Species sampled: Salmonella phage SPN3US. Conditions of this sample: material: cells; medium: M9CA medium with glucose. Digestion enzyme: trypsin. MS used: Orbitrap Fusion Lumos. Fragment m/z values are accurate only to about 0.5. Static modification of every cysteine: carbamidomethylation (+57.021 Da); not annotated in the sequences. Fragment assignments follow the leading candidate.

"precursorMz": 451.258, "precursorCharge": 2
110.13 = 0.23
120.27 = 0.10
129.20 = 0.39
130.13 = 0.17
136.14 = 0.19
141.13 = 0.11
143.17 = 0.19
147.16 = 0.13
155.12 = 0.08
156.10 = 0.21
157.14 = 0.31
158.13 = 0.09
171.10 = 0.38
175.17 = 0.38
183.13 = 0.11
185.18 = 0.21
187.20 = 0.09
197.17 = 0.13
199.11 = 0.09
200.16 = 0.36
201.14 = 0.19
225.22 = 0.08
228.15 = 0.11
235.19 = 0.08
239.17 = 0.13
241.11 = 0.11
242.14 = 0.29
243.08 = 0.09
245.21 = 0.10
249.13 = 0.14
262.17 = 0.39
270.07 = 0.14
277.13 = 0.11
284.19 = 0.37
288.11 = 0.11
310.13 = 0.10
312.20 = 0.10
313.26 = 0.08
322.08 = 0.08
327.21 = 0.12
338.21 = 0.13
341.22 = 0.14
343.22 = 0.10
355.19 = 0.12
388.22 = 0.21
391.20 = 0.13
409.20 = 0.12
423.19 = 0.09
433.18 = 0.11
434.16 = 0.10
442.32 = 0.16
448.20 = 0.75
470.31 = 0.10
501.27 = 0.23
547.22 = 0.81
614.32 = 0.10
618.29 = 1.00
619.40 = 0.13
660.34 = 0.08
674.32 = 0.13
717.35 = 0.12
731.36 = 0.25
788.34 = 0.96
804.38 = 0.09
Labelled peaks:
- y1, 175.17
- y2, 262.17
- y3, 391.20
- y4, 448.20
- y5, 547.22
- y6, 618.29
- y7, 731.36
- y8, 788.34
- b2, 171.10
- b3, 284.19
- b4, 355.19
- y1-H2O, 157.14
- a2, 143.17
- precursor-H2O 2+, 442.32
- y6 M+1, 619.40
Peptide matches:
1. IGLAVGESR | 99%
Monoisotopic mass: 900.5029 Da | Matched intensity: 49% | Bond coverage: 8 of 8 | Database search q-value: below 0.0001 | From protein: Putative virion structural protein 4 (SPN3US_0050, G5DEE3) | Protein positions: 126-134 | Species: Salmonella phage | Measured neutral mass: 900.501 Da | Residues whose order the peaks leave open: none